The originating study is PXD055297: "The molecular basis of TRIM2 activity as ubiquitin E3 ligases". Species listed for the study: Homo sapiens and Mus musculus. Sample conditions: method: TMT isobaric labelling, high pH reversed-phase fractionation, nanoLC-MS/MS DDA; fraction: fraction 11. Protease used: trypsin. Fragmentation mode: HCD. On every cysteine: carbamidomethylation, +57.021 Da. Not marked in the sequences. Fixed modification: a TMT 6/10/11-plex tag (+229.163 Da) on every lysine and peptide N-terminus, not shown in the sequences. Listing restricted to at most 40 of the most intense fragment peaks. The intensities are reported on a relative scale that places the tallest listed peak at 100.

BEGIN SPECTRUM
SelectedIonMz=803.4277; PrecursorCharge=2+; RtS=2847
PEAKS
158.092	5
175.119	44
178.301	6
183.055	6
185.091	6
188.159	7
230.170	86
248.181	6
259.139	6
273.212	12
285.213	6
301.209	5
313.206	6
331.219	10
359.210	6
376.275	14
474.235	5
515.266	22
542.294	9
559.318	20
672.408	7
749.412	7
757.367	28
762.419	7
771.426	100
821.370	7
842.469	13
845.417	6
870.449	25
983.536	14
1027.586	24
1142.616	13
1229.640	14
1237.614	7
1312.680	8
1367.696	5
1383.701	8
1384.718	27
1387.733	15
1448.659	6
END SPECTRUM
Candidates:
* M[+15.9949]SDQNIIPSVTR 99%
Modified residues: oxidation on M1; Elemental formula: C64[13C]4H117N18[15N]O23S; Theoretical neutral mass: 1604.8395 Da; Error: +0.8 ppm; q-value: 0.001; Protein: GRB10-interacting GYF protein 2 (Gigyf2, Q6Y7W8); Position in protein: 671-682; Species: Mus musculus
Peak labels:
y1-NH3: 158.092
y1: 175.119
tag ion: 230.170
y2-NH3: 259.139
b3-CH4SO: 515.266
y5-NH3: 542.294
y5: 559.318
y6: 672.408
b5-CH4SO: 757.367
p-CH4SO++: 771.426
b5: 821.370
b6-CH4SO: 870.449
b7-CH4SO: 983.536
y9: 1027.586
y10: 1142.616
y11: 1229.640
b10-H2O: 1312.680